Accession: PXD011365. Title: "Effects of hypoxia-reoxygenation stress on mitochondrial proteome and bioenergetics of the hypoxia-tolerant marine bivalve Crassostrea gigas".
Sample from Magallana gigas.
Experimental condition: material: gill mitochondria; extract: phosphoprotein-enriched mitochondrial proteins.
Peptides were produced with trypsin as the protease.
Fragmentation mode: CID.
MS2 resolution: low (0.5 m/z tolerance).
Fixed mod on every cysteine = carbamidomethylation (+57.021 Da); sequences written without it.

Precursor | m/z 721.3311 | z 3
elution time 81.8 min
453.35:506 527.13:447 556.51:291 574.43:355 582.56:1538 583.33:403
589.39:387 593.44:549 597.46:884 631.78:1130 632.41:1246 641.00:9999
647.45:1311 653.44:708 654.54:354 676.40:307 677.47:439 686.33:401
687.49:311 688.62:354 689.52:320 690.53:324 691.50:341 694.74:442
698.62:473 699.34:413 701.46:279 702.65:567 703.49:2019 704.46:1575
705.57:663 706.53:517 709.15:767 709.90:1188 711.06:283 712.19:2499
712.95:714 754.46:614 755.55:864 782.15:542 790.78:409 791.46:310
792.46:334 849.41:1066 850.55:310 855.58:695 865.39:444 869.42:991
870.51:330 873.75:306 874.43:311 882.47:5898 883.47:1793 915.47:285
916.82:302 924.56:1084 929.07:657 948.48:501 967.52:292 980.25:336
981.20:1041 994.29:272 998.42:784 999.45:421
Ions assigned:
m/z 641.00: y11++
m/z 882.47: b8+
m/z 883.47: b8+ isotope
m/z 582.56: y4+ or b11++
m/z 647.45: b12++
m/z 924.56: y16++
m/z 981.20: y17++
m/z 869.42: y7+
m/z 755.55: b14++
m/z 998.42: y8+
m/z 653.44: y5+
m/z 754.46: y6+
m/z 453.35: y3+
m/z 999.45: y8+ isotope
m/z 654.54: y5+ isotope
m/z 870.51: y7+ isotope
Best match: SNLTSHLEPGQEDTAEFMR
Posterior probability: 0.99
Alternatives: none
PTMs: none
Formula: C90H140N26O34S
Monoisotopic mass: 2160.9746 Da
Error: -1.4 ppm
Matched intensity: 50%
Backbone bonds with an ion: 8 of 18
Observed mass: 2160.971 Da